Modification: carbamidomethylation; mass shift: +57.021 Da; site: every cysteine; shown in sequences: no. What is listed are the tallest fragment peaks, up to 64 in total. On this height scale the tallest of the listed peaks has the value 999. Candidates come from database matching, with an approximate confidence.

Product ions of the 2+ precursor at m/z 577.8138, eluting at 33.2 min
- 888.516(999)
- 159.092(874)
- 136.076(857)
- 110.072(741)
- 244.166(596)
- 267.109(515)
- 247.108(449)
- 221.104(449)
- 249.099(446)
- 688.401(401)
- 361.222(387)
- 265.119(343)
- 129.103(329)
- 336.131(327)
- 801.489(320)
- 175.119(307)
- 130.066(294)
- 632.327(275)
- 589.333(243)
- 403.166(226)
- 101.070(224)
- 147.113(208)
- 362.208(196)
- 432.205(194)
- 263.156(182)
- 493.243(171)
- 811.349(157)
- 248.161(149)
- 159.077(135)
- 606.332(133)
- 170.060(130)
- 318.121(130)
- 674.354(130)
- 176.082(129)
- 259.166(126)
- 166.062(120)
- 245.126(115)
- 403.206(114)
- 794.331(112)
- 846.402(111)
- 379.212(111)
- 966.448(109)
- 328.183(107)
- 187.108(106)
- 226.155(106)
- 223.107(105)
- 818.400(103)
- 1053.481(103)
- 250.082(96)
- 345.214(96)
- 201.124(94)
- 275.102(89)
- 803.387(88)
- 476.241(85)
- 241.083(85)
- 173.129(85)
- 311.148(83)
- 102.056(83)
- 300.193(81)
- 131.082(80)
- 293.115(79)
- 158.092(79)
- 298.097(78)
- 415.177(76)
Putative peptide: EHSIVLDVSR, probability 0.99
Calculated mass: 1153.6091 Da; Mass error: +3.4 ppm; Explained intensity: 35%; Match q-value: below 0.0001; Source protein: Anti-sigma factor antagonist (HMPREF9195_01704, A0AA87NPH5); Protein positions: 41-50; Neutral mass: 1153.613 Da
Marked peaks:
- 102.056: a1
- 110.072: H immonium
- 158.092: y1-NH3
- 175.119: y1
- 245.126: y2-NH3
- 249.099: b2-H2O
- 267.109: b2
- 300.193: int(SIV)
- 336.131: b3-H2O
- 361.222: y3
- 589.333: y5
- 688.401: y6
- 801.489: y7
- 888.516: y8

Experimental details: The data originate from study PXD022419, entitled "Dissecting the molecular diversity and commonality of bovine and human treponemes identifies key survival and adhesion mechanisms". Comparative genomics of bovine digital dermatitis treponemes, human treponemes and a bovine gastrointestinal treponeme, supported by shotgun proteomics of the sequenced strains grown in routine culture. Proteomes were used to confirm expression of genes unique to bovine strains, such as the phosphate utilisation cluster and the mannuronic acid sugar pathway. Experimental condition: material: cell pellet. The proteins had been digested by trypsin. Acquisition instrument: Q Exactive.